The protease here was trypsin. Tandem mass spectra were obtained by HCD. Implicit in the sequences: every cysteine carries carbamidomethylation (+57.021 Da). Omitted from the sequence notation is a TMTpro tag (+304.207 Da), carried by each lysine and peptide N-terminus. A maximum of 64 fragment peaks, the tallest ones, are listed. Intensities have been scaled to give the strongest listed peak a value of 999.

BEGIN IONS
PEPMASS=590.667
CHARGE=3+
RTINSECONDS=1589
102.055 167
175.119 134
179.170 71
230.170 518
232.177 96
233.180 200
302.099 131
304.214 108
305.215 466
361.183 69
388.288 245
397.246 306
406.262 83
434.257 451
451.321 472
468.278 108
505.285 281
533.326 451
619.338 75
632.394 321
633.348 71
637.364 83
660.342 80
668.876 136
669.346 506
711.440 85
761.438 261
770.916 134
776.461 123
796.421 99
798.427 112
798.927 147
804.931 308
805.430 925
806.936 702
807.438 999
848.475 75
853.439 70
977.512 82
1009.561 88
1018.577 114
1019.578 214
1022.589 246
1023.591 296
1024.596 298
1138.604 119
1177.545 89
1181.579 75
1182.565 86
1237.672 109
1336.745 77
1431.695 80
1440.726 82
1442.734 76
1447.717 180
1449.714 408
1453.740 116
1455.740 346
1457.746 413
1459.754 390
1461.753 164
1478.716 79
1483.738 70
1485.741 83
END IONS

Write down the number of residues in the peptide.
10 residues.

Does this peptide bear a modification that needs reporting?
No, nothing to report.

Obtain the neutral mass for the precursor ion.
Subtract 1.00728 from the m/z and multiply the result by 3: 1768.979 Da.

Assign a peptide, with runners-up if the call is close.
EVVESEGERK
P(correct): 99%

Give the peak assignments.
imm(E) 102.055, y_2²⁺ 304.214, whole tag 305.215, y_4²⁺ 397.246, a_1 406.262, b_1 434.257, y_1 451.321, y_6²⁺ 505.285, b_2 533.326, y_8²⁺ 619.338, b_3 632.394, b_9²⁺ 660.342, y_9²⁺ 668.876, b_4 761.438, y_4-NH3 776.461, b_5 848.475, b_6 977.512, y_6 1009.561, y_7 1138.604, y_8 1237.672, y_9 1336.745